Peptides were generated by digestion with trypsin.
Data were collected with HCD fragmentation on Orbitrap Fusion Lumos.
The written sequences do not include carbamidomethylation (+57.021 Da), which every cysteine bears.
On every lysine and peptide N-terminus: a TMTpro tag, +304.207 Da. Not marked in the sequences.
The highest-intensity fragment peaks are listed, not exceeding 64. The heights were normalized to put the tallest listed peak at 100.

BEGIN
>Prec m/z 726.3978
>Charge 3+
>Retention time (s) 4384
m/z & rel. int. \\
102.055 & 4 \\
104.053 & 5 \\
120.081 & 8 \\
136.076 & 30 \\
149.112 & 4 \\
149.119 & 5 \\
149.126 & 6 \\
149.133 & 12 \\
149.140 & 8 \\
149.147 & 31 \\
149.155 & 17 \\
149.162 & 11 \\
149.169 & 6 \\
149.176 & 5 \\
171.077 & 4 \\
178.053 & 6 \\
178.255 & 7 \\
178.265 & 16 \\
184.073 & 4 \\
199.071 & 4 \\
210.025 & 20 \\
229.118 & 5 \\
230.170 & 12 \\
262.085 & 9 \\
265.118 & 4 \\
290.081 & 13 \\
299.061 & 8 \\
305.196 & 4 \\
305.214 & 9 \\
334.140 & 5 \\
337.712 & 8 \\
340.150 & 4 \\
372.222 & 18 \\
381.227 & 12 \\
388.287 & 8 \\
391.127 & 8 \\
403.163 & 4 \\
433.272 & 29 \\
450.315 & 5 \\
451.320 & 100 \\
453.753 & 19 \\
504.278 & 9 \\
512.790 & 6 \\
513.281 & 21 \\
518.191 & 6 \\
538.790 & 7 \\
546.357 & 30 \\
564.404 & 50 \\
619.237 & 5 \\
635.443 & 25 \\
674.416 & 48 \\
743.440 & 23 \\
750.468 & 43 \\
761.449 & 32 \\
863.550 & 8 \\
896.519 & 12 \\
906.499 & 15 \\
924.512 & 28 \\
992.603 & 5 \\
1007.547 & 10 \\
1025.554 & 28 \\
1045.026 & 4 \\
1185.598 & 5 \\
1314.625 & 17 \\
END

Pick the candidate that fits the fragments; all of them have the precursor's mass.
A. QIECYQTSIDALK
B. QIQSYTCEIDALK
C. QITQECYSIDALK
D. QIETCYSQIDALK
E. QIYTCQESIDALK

Option B.

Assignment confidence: almost certain
Assigned peaks: 451.320 y1, 564.404 y2, 674.416 b3, 750.468 y4, 761.449 b4, 546.357 b2, 136.076 imm. Y, 433.272 b1, 1025.554 b6, 924.512 b5, 635.443 y3, 743.440 b4-18, 1314.625 b8, 906.499 b5-18, 290.081 int CE, 896.519 a5, 1007.547 b6-18, 262.085 int TC, 305.214 tag ion, 863.550 y5, 391.127 int TCE, 518.191 int CEID, 1185.598 b7, 992.603 y6, 229.118 int ID, 102.055 imm. E, 265.118 int YT, 403.163 int CEI